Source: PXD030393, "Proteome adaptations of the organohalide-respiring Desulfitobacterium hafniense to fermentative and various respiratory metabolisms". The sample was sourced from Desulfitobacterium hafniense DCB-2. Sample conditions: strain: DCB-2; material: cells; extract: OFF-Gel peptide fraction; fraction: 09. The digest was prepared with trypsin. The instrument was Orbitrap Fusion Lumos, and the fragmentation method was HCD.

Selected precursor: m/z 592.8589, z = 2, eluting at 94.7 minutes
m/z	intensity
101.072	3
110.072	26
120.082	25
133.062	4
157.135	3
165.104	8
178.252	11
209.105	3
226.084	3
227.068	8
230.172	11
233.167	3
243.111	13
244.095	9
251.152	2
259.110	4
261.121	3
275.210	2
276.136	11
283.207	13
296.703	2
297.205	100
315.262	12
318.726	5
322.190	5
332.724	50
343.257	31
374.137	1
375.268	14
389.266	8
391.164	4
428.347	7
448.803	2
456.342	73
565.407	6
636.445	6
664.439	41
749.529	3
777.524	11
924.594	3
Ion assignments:
  133.06 y1 +N
  261.12 y2 +Q
  343.26 b1 +[TMT6plex]-I
  456.34 b2 +I
  664.44 b4 +HA
  332.72 b4²⁺
  777.52 b5 +I
  389.27 b5²⁺
  924.59 b6 +F
  243.11 y2-H2O
  244.10 y2-NH3
  391.16 y3-NH3
  315.26 a1
  428.35 a2
  565.41 a3
  636.45 a4
  749.53 a5
  209.11 internal HA
  251.15 internal IH
  276.14 internal FQ
  322.19 internal IHA
  101.07 imm Q
  110.07 imm H
  120.08 imm F
  230.17 whole tag
Putative IDs:
  [TMT6plex]-IIHAIFQN (99%)
Modified residues: a TMT 6/10/11-plex tag on the N-terminus | Elemental formula: C53[13C]4H90N13[15N]O13 | Calculated monoisotopic mass: 1183.6916 Da | Share of listed intensity explained: 67% | Bond coverage: 6 of 7